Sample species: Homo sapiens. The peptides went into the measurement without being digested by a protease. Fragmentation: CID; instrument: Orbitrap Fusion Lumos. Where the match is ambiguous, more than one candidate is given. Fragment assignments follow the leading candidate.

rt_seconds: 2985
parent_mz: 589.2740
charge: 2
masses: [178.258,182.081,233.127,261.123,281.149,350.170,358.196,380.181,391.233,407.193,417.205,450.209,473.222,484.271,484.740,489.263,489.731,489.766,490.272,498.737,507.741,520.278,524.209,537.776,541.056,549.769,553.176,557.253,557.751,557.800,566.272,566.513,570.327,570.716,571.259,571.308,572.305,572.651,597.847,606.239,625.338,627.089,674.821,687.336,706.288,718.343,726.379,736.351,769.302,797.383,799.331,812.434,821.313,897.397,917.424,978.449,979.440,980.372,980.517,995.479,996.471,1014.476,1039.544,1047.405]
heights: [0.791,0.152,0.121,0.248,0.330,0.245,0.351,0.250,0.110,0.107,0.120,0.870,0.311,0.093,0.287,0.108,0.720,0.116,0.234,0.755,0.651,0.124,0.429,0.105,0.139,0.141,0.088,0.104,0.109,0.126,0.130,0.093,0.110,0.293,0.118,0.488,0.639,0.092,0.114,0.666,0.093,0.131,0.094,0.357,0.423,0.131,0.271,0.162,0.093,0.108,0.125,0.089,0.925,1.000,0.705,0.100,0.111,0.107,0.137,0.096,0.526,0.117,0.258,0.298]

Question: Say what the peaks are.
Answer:
| m/z | ion |
|---|---|
| 182.081 | y1 |
| 233.127 | a2 |
| 261.123 | b2 |
| 281.149 | y2 |
| 391.233 | y3-H2O |
| 407.193 | int DYK |
| 450.209 | y7-H2O 2+ |
| 489.731 | b8-H2O 2+ |
| 498.737 | b8 2+ |
| 507.741 | y8 2+ |
| 572.305 | y4 |
| 606.239 | b5 |
| 687.336 | y5 |
| 769.302 | b6 |
| 897.397 | b7 |
| 917.424 | y7 |
| 978.449 | b8-H2O |
| 979.440 | b8-NH3 |
| 996.471 | b8 |
| 1014.476 | y8 |

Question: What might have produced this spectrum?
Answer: YPTEDYKVY
Probability: 99%
Could also be: nothing close

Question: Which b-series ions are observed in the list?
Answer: b2, b5, b6, b7 and b8.